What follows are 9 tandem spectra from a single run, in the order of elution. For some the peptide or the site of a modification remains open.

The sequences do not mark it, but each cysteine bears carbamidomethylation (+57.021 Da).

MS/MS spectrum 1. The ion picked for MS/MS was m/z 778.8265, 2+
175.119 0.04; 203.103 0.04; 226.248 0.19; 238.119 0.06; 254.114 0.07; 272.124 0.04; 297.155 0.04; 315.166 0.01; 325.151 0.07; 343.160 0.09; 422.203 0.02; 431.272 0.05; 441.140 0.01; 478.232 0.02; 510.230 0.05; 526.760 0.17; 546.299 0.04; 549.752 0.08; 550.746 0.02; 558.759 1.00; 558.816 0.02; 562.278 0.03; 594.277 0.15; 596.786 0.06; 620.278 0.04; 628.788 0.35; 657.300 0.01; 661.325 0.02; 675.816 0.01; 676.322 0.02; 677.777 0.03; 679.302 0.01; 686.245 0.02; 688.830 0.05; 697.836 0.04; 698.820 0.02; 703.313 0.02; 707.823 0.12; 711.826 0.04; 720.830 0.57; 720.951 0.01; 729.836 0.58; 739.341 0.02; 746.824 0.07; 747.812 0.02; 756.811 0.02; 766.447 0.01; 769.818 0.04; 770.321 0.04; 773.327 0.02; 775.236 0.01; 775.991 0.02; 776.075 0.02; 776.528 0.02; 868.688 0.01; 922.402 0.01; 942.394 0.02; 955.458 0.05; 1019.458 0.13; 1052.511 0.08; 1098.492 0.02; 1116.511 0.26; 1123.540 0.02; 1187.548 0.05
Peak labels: 175.119 y1 | 431.272 y3 | 546.299 y4 | 661.325 y5 | 922.402 y7 | 1019.458 y8 | 510.230 y8^2 | 1116.511 y9 | 558.759 y9^2 | 1187.548 y10 | 594.277 y10^2 | 677.777 y11^2 | 203.103 b2 | 441.140 b4 | 955.458 y8-64 | 478.232 y8-64^2 | 1052.511 y9-64 | 1098.492 y9-18 | 526.760 y9-64^2 | 549.752 y9-18^2 | 562.278 y10-64^2 | 628.788 y11-98^2 | 272.124 b3-98 | 343.160 b4-98 | 729.836 precursor-98^2 | 746.824 precursor-64^2 | 769.818 precursor-18^2 | 686.245 internal-PPNM[Oxidation]DD | 770.321 precursor-18^2 M+1
Matches:
1. TTS[Phospho]APPNM[Oxidation]DDQKR: very high, 99%

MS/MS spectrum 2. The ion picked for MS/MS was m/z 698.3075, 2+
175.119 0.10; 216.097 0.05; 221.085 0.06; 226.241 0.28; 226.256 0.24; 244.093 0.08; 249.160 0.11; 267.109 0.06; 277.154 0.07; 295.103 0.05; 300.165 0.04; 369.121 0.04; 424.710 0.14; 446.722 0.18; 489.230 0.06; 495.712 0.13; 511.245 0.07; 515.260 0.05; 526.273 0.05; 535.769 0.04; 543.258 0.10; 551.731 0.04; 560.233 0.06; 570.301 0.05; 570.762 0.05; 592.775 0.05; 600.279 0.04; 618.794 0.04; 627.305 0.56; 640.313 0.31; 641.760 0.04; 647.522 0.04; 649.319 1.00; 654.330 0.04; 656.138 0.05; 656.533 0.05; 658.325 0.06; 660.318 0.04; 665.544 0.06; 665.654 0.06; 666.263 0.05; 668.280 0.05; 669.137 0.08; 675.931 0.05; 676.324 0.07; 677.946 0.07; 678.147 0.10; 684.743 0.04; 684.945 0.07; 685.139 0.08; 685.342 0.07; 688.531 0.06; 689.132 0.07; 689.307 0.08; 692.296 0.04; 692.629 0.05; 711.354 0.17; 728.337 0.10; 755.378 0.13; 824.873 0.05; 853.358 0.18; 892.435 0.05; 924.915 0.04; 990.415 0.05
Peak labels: 175.119 y1 | 668.280 y5 | 853.358 y8 | 990.415 y9 | 495.712 y9^2 | 560.233 y10^2 | 641.760 y11^2 | 277.154 b2 | 543.258 b4 | 600.279 b5 | 728.337 b7 | 570.301 y5-98 | 755.378 y8-98 | 892.435 y9-98 | 446.722 y9-98^2 | 511.245 y10-98^2 | 592.775 y11-98^2 | 249.160 a2 | 515.260 a4 | 649.319 precursor-98^2 | 689.307 precursor-18^2 | 267.109 internal-EH
Matches:
1. LYEHGGAPNT[Phospho]TR: low, 50%
2. LYEHGGAPNTT[Phospho]R: low, 45%
The site of the modification is ambiguous.

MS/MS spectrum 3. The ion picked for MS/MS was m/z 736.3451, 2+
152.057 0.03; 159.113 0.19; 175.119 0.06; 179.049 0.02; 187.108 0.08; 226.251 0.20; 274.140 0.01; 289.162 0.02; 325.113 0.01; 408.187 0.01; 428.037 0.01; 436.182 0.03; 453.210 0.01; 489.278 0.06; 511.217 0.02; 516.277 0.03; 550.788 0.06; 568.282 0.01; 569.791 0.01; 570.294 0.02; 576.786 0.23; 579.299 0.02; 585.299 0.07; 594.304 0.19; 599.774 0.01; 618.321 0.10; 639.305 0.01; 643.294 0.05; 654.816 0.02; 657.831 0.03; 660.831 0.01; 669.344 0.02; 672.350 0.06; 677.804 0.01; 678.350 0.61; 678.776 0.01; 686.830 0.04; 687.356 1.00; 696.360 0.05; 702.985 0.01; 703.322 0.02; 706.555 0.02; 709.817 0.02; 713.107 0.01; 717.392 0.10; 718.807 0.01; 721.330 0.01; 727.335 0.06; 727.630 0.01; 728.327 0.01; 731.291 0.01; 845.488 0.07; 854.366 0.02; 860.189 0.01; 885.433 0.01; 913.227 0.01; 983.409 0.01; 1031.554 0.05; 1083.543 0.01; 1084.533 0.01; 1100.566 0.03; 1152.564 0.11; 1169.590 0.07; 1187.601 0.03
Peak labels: 175.119 y1 | 289.162 y2 | 489.278 y4 | 618.321 y5 | 717.392 y6 | 845.488 y7 | 1031.554 y9 | 516.277 y9^2 | 599.774 y10^2 | 643.294 y11^2 | 187.108 b2 | 274.140 b3 | 854.366 b8 | 983.409 b9 | 1100.566 y10-98 | 550.788 y10-98^2 | 1187.601 y11-98 | 594.304 y11-98^2 | 885.433 b9-98 | 159.113 a2 | 687.356 precursor-98^2 | 727.335 precursor-18^2
Matches:
1. SVSS[Phospho]GEKVESLNR: very high, 99%

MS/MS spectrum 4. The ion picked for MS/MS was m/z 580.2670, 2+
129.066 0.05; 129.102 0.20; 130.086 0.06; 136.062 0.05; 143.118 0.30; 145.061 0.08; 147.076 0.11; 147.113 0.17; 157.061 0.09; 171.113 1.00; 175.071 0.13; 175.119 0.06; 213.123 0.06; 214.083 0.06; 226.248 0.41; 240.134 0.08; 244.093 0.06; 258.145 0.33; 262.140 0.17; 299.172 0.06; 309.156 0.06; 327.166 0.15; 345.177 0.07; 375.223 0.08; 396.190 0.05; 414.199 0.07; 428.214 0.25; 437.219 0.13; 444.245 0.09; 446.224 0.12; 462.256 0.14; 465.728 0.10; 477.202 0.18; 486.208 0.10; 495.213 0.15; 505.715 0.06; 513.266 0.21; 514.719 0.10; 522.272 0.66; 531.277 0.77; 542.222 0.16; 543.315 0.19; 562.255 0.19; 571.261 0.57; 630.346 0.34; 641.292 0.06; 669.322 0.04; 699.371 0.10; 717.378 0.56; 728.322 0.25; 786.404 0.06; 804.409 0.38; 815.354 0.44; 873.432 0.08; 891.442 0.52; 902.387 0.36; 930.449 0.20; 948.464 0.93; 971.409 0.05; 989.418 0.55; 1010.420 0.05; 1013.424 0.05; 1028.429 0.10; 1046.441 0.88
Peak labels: 147.113 y1 | 262.140 y2 | 375.223 y3 | 542.222 y4 | 641.292 y5 | 728.322 y6 | 815.354 y7 | 902.387 y8 | 989.418 y9 | 495.213 y9^2 | 1046.441 y10 | 171.113 b2 | 258.145 b3 | 345.177 b4 | 1013.424 b10 | 129.102 y1-18 | 130.086 y1-17 | 444.245 y4-98 | 543.315 y5-98 | 630.346 y6-98 | 717.378 y7-98 | 804.409 y8-98 | 891.442 y9-98 | 971.409 y9-18 | 446.224 y9-98^2 | 486.208 y9-18^2 | 948.464 y10-98 | 1028.429 y10-18 | 514.719 y10-18^2 | 240.134 b3-18 | 327.166 b4-18 | 414.199 b5-18 | 143.118 a2 | 531.277 precursor-98^2 | 571.261 precursor-18^2 | 145.061 internal-GS | 147.076 internal-SS-28 | 157.061 internal-SS-18 | 175.071 internal-SS
Matches:
1. LGSSSSVS[Phospho]LDK: very high, 98%

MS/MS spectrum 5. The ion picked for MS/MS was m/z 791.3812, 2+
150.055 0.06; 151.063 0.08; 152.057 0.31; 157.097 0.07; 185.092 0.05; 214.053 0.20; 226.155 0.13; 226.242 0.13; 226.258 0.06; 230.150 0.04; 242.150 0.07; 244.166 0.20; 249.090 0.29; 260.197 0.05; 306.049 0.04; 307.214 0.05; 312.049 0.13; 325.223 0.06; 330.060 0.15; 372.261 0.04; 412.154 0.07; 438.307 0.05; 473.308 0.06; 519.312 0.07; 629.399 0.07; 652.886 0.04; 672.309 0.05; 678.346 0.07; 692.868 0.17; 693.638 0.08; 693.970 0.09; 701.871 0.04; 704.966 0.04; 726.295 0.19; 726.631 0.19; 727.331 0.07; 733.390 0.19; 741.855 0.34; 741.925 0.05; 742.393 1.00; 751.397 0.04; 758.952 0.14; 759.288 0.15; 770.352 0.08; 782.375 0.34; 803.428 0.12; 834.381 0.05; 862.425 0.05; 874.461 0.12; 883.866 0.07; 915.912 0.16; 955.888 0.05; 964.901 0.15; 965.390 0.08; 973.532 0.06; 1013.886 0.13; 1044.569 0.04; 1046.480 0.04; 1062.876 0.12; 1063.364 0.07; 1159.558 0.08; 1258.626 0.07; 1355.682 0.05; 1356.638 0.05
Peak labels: 803.428 y8 | 874.461 y9 | 973.532 y10 | 1044.569 y11 | 742.393 precursor-98^2 | 782.375 precursor-18^2 | 242.150 internal-AVA
Matches:
1. PTS[Phospho]ATAVAPSTGSVQK: low, 40%
2. PTSAT[Phospho]AVAPSTGSVQK: very low, 30%
3. PT[Phospho]SATAVAPSTGSVQK: very low, 20%
The site of the modification is ambiguous.

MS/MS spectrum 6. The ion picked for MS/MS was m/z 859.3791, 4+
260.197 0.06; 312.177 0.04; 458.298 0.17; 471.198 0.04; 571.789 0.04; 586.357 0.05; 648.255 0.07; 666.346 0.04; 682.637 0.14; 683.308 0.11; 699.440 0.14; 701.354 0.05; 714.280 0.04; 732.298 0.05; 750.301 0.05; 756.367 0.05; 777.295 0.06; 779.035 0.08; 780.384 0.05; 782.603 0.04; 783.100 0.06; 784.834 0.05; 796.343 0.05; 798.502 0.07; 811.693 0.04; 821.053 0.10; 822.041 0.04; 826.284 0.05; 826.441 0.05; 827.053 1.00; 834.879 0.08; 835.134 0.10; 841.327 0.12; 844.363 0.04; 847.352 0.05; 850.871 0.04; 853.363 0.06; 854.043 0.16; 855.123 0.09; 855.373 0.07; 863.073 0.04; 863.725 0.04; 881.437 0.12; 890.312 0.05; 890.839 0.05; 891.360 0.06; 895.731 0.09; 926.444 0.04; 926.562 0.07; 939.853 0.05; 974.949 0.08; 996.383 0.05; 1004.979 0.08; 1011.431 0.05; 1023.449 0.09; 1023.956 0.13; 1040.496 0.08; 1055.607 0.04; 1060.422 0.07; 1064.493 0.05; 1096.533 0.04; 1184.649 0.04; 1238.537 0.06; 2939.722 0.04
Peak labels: 312.177 y2 | 571.789 y9^2 | 1023.449 y17^2 | 682.637 y17^3 | 895.731 y24^3 | 750.301 b7 | 847.352 b8 | 732.298 b7-18 | 834.879 precursor-98^4 | 855.123 precursor-17^4 | 835.134 precursor-98^4 M+1 | 855.373 precursor-17^4 M+1 | 1023.956 y17^2 M+1
Matches:
1. IPS[Phospho]PTSSPPPSSSSPPFHGSNS[Phospho]PDRGYIEHR: very low, 25%
2. IPSPTSS[Phospho]PPPSSSSPPFHGSNS[Phospho]PDRGYIEHR: very low, 10%
3. IPS[Phospho]PTSSPPPSSSSPPFHGS[Phospho]NSPDRGYIEHR: very low, 5%
4. another sequence or form: low, 60%
The site of the modification is ambiguous.

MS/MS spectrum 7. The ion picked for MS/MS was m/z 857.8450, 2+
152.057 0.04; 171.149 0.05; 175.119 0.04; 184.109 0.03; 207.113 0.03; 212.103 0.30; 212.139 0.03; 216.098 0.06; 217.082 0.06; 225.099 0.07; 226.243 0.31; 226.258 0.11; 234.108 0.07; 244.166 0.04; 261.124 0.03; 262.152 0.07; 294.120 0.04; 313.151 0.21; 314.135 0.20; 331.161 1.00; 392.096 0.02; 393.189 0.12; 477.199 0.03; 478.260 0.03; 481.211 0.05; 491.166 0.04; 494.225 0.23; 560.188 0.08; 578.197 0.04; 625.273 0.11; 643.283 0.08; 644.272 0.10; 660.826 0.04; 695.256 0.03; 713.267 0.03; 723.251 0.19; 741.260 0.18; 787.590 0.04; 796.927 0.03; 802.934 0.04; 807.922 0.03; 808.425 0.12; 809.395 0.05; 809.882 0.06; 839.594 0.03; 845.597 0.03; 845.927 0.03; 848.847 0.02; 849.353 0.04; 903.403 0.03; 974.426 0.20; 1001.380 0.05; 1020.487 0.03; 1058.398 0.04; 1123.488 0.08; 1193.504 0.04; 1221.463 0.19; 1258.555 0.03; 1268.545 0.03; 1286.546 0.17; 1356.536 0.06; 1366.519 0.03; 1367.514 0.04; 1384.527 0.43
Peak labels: 234.108 y2 | 331.161 y3 | 494.225 y4 | 974.426 y8 | 225.099 b2 | 392.096 b3 | 491.166 b4 | 578.197 b5 | 741.260 b6 | 1001.380 b8 | 1058.398 b9 | 1221.463 b10 | 1384.527 b11 | 216.098 y2-18 | 217.082 y2-17 | 313.151 y3-18 | 314.135 y3-17 | 477.199 y4-17 | 294.120 b3-98 | 393.189 b4-98 | 560.188 b5-18 | 643.283 b6-98 | 723.251 b6-18 | 903.403 b8-98 | 1123.488 b10-98 | 1286.546 b11-98 | 1366.519 b11-18 | 713.267 a6 | 1356.536 a11 | 184.109 internal-PN-28 | 212.103 internal-PN | 261.124 internal-YP | 481.211 internal-YPYG | 644.272 internal-PYGYY | 1367.514 b11-18 M+1
Matches:
1. SHS[Phospho]VSYPYGYYPNT: high, 95%

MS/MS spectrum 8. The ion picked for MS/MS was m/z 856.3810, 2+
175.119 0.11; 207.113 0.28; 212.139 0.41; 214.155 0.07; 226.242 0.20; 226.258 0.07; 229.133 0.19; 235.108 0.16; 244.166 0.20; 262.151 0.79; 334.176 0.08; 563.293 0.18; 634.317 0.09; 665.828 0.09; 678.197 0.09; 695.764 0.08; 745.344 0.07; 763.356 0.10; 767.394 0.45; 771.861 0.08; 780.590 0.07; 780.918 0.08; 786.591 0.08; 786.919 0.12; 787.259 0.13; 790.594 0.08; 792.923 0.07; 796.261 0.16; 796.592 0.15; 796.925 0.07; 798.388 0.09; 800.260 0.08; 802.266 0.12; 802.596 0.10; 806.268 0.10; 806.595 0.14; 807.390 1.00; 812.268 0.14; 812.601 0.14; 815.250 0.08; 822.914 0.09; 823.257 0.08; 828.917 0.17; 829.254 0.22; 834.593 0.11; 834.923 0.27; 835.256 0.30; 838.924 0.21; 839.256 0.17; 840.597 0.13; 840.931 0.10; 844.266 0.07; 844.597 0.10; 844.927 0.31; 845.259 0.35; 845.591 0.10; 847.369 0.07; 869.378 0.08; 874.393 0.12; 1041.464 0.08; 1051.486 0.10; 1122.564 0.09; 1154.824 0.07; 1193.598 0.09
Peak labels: 175.119 y1 | 563.293 y5 | 869.378 b8 | 1122.564 y10-98 | 1193.598 y11-98 | 665.828 y12-98^2 | 771.861 y14-98^2 | 1051.486 b10-98 | 807.390 precursor-98^2 | 847.369 precursor-18^2
Matches:
1. APDHADYVIS[Phospho]PSFGR: very high, 99%

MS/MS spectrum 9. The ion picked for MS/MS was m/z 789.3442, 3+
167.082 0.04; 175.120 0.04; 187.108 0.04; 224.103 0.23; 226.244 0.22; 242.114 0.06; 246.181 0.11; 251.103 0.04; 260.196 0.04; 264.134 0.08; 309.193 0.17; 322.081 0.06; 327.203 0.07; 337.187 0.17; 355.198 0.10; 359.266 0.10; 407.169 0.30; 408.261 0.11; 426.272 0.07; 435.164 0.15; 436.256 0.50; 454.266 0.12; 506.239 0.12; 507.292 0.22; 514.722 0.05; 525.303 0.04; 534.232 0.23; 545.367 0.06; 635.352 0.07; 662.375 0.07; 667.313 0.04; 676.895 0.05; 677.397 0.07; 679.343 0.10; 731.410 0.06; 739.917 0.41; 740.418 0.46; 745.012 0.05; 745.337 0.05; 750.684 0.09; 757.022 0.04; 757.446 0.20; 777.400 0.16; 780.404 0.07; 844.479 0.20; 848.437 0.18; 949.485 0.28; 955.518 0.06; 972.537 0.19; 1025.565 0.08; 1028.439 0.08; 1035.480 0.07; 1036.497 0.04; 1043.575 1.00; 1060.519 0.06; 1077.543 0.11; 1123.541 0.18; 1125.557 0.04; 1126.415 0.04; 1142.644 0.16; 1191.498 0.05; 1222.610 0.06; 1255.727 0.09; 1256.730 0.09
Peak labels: 260.196 y2 | 359.266 y3 | 662.375 y6 | 777.400 y7 | 848.437 y8 | 949.485 y9 | 1077.543 y10 | 1126.415 b10 | 1060.519 y10-17 | 167.082 b2-98 | 264.134 b3-98 | 679.343 b7-98 | 1028.439 b10-98 | 1191.498 b11-98
Matches:
1. S[Phospho]PPTNSLSM[Oxidation]DYQTADSESVLK: high, 90%
2. SPPTNS[Phospho]LSM[Oxidation]DYQTADSESVLK: very low, 5%
The site of the modification is ambiguous.

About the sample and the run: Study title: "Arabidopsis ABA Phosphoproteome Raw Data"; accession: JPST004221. The sample originates from Arabidopsis thaliana. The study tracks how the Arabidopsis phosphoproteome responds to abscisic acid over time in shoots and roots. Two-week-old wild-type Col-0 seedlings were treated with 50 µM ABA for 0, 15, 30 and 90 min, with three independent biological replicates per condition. Sample details: strain: Col-0; genotype: wild type; material: shoot; treatment: abscisic acid (ABA); dose: 50 µM; time: 90 min; extract: phosphopeptide enrichment (HAMMOC). Proteolytic enzyme: trypsin. These are HCD spectra acquired on Q Exactive.